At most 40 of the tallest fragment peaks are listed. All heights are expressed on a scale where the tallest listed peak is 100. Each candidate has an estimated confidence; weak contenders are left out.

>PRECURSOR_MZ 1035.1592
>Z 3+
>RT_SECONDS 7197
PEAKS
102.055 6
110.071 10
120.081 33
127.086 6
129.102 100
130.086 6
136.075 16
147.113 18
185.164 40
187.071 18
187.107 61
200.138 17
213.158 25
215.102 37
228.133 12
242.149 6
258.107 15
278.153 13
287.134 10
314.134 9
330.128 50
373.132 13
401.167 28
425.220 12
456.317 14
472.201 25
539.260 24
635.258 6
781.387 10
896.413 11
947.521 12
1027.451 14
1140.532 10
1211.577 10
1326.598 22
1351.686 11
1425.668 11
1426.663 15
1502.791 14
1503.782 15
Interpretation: DVDAAYMNKVELEAKVDALMDEINFMK as its M+1 isotope - 40% or DVDAAYMN(+0.98)KVELEAKVDALMDEINFMK - 40%
Fragment assignments under the best match: immonium E = 102.055, immonium F = 120.081, y1-H2O = 129.102, y1-NH3 = 130.086, immonium Y = 136.075, y1 = 147.113, int DA = 187.071, a2 = 187.107, int AK = 200.138, b2 = 215.102, int IN = 228.133, int DAA = 258.107, y2 = 278.153, b3 = 330.128, b4 = 401.167, y3 = 425.220, b5 = 472.201, y4 = 539.260, b6 = 635.258, y6 = 781.387, y7 = 896.413, y8 = 1027.451, y9 = 1140.532, y10 = 1211.577, y11 = 1326.598, y12 = 1425.668, y12 M+1 = 1426.663

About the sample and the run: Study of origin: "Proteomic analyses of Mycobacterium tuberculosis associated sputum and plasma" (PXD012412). Species listed for the study: Mycobacterium tuberculosis and Homo sapiens. Conditions of this sample: extract: FASP tryptic digest. Proteolytic enzyme: trypsin. Instrument: Q Exactive, HCD.